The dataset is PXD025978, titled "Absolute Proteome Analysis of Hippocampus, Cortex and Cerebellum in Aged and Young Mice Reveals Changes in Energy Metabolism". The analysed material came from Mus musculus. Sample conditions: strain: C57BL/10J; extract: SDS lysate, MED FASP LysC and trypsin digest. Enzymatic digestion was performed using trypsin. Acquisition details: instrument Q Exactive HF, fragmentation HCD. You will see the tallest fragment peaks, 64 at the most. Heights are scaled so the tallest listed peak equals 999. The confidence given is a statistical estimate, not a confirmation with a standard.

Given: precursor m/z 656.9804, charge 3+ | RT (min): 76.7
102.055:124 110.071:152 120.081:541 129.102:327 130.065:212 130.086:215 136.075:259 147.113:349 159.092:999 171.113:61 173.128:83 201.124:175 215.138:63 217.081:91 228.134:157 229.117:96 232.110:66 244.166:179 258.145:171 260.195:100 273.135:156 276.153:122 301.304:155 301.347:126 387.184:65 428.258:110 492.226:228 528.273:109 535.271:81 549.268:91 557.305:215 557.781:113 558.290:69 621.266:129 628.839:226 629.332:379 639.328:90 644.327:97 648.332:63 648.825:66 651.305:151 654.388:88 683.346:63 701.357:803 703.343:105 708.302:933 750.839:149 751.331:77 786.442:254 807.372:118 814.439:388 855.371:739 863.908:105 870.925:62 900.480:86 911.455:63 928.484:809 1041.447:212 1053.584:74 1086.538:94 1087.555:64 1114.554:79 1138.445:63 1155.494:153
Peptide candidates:
1. RSLAESGLNWFSESEEK: 99%
Calculated monoisotopic mass: 1967.9225 Da | Precursor error: -1.6 ppm | Bonds covered: 12 of 16 | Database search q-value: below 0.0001 | Taxon: Mus musculus | Measured neutral mass: 1967.919 Da
What each peak is: 102.055 (Imm-E) | 120.081 (Imm-F) | 129.102 (y1-H2O) | 130.086 (y1-NH3) | 147.113 (y1) | 159.092 (Imm-W) | 171.113 (int GL) | 173.128 (int SL-CO) | 201.124 (int SL) | 217.081 (int ES) | 228.134 (int LN) | 258.145 (y2-H2O) | 276.153 (y2) | 387.184 (y3-H2O) | 428.258 (b4) | 492.226 (y4) | 549.268 (b10-NH3^2) | 557.305 (b5) | 557.781 (b10^2) | 621.266 (y5) | 644.327 (b6) | 651.305 (p-NH3^3) | 683.346 (b7-H2O) | 701.357 (b7) | 708.302 (y6) | 786.442 (a8) | 814.439 (b8) | 855.371 (y7) | 900.480 (a9) | 911.455 (b9-NH3) | 928.484 (b9) | 1041.447 (y8) | 1114.554 (b10) | 1155.494 (y9)